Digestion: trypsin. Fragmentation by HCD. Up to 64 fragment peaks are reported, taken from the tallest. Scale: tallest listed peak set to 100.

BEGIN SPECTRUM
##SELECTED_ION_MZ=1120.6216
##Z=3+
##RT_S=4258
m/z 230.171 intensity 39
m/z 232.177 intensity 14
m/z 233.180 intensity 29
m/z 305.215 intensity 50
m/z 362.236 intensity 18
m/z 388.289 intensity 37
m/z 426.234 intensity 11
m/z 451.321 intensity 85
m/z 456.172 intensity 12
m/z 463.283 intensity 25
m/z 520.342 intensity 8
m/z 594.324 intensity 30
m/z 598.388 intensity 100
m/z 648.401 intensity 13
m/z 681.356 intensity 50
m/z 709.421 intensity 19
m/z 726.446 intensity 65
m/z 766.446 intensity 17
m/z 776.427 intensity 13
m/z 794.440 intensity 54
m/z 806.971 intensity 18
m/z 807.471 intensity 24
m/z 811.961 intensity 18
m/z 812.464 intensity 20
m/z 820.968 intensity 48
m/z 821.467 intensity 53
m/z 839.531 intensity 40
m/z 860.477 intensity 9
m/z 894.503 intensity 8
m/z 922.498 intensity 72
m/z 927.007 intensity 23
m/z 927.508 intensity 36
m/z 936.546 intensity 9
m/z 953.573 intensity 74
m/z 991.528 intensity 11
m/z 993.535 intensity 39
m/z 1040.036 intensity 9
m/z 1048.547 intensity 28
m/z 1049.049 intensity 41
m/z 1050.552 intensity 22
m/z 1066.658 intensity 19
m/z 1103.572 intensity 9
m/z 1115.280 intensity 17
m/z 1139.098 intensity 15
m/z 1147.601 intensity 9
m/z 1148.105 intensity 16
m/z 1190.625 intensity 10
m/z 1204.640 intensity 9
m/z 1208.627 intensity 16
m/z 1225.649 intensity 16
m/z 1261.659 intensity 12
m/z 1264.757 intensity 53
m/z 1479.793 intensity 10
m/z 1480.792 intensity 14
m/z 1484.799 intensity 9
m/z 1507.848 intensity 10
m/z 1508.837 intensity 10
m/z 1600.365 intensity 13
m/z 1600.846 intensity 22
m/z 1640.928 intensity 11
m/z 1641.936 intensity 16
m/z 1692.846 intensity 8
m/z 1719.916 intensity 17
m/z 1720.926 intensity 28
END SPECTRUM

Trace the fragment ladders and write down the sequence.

Precursor m/z = 1120.6216, charge = 3+, neutral mass = 3358.843 Da.

y fragments, read from the C-terminus, starting with one water and one proton (19.018):
y1 451.321: +432.303 = K(+304.21)
y2 598.388: +147.067 = F
y3 726.446: +128.058 = Q
y4 839.531: +113.085 = L/I
y5 953.573: +114.042 = N
y6 1066.658: +113.085 = L/I
y8 1264.757: +198.099 = possibly P + T
y10 1507.848: +243.091 = possibly D + Q, or E + N, or G + W
y12 1719.916: +212.068 = possibly D + P
MH+ - last y ion: 1639.93 = an unread stretch

b ladder (N-terminus first), start = proton (1.007):
b1 362.236: +361.229 = G with the terminal +304.21
b2 463.283: +101.047 = T
b3 594.324: +131.041 = M
b4 681.356: +87.032 = S
b5 794.440: +113.084 = L/I
b6 922.498: +128.058 = Q
b7 993.535: +71.037 = A
b8 1050.552: +57.017 = G
b10 1208.627: +158.075 = possibly A + S, or G + T
b11 1640.928: +432.301 = K(+304.21)

Reading, N- to C-terminus: [TMTpro]-GTMSLQAG(158.075 Da)K[TMTpro](212.068 Da)(243.091 Da)(198.099 Da)LNLQFK[TMTpro] (unresolved stretches are given as masses). L = Leu or Ile.

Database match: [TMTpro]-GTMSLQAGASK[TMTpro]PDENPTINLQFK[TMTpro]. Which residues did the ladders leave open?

158.075: AS, 158.069 by calculation
212.068: PD, 212.080 by calculation
243.091: EN, 243.086 by calculation
198.099: PT, 198.100 by calculation
Its calculated mass is 3358.838 Da, and the precursor gives 3358.843.

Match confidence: 99%
Fragment assignments: 598.388 [y(2)], 451.321 [y(1)], 953.573 [y(5)], 922.498 [b(6)], 726.446 [y(3)], 794.440 [b(5)], 821.467 [b(11)(2+) M+1], 1264.757 [y(8)], 305.215 [cleaved tag], 681.356 [b(4)], 820.968 [b(11)(2+)], 1049.049 [b(15)(2+) M+1], 839.531 [y(4)], 993.535 [b(7)], 927.508 [b(13)(2+) M+1], 594.324 [b(3)], 1048.547 [b(15)(2+)], 1720.926 [y(12) M+1], 463.283 [b(2)], 927.007 [b(13)(2+)], 1050.552 [b(8)], 812.464 [b(11)-H2O(2+) M+1], 709.421 [y(3)-NH3], 1066.658 [y(6)], 811.961 [b(11)-H2O(2+)], 362.236 [b(1)], 766.446 [a(5)], 1719.916 [y(12)], 1148.105 [b(17)(2+) M+1], 1208.627 [b(10)], 1641.936 [b(11) M+1], 776.427 [b(5)-H2O], 648.401 [internal-GASK[TMTpro]], 456.172 [internal-PDEN], 426.234 [internal-NPTI], 991.528 [b(14)(2+)], 1640.928 [b(11)], 1507.848 [y(10)], 1190.625 [b(10)-H2O], 936.546 [y(5)-NH3], 1040.036 [b(15)-NH3(2+)], 1147.601 [b(17)(2+)], 894.503 [a(6)], 520.342 [internal-SK[TMTpro]]